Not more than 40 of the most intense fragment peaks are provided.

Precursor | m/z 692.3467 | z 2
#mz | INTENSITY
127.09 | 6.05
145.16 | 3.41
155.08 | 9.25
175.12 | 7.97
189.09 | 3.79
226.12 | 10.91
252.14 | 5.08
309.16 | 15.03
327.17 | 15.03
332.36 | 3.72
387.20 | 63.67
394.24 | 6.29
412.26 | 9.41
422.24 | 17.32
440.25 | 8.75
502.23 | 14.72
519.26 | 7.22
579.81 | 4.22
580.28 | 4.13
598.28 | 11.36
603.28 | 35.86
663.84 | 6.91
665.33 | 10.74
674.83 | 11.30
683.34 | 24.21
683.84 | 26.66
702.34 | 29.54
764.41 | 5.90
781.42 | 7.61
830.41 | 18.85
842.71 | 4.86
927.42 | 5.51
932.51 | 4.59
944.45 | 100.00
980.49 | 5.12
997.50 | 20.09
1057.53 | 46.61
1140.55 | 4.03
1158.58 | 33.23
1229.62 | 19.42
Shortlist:
1) GPATINQVTDPDR (99%)
Elemental formula: C57H94N18O22; Precursor mass error: -0.1 ppm; Bond coverage: 11 of 12
Fragment annotation: [(944.45, "y8"), (387.20, "y3"), (1057.53, "y9"), (603.28, "y5"), (1158.58, "y10"), (702.34, "y6"), (683.84, "precursor-17^2"), (683.34, "precursor-18^2"), (997.50, "b10"), (1229.62, "y11"), (830.41, "y7"), (422.24, "b5-18"), (309.16, "b4-18"), (327.17, "b4"), (502.23, "y4"), (226.12, "b3"), (665.33, "b7-17"), (412.26, "a5"), (155.08, "b2"), (440.25, "b5"), (175.12, "y1"), (781.42, "b8"), (663.84, "y12^2"), (127.09, "a2"), (927.42, "y8-17")]

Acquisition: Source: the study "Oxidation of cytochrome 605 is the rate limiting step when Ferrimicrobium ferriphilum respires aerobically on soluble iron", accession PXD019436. Origin (species): Ferrimicrobium acidiphilum DSM 19497. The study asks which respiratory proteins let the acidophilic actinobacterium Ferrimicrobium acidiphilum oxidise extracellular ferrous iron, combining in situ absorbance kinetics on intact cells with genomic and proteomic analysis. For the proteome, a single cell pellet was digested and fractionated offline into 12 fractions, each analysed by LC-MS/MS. Recorded for this sample: strain: DSM 19497; material: cells. Peptides were generated by digestion with trypsin. Acquisition: HCD on Orbitrap Fusion.